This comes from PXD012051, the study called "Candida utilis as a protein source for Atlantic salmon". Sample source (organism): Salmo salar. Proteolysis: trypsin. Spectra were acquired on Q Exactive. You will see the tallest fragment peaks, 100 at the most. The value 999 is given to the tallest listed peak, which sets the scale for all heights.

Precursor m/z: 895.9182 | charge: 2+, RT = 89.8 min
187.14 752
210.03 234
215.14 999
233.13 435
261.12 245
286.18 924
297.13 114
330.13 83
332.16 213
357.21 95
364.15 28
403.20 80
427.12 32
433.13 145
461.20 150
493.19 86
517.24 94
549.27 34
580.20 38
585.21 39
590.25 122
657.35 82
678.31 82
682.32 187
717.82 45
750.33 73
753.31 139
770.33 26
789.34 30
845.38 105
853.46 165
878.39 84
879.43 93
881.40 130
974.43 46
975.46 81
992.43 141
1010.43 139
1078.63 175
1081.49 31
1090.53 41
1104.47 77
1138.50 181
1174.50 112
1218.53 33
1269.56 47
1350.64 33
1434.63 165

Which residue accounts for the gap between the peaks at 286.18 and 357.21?
Gap: 71.03 | Match: alanine (A) | Residue mass: 71.04

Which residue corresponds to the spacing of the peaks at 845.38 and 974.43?
The gap is 129.05, which matches glutamate (E), residue mass 129.04.

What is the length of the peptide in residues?
15 amino acid residues.

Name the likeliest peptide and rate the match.
  TLAAPYAEEYKEQMF | secure, 99%

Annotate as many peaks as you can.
{"297.13": "y2", "682.32": "y5", "845.38": "y6", "974.43": "y7", "1174.50": "y9", "1434.63": "y11", "717.82": "y11 2+", "215.14": "b2", "286.18": "b3", "357.21": "b4", "187.14": "a2", "233.13": "int. PY-CO", "261.12": "int. PY", "330.13": "int. AEE", "332.16": "int. APY", "364.15": "int. YAE", "403.20": "int. AAPY", "461.20": "int. PYAE", "493.19": "int. YAEE", "517.24": "int. KEQM", "549.27": "int. YKEQ", "590.25": "int. PYAEE", "753.31": "int. PYAEEY"}

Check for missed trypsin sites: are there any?
The peptide has 1, after K11.

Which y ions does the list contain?
y2, y5, y6, y7, y9 and y11.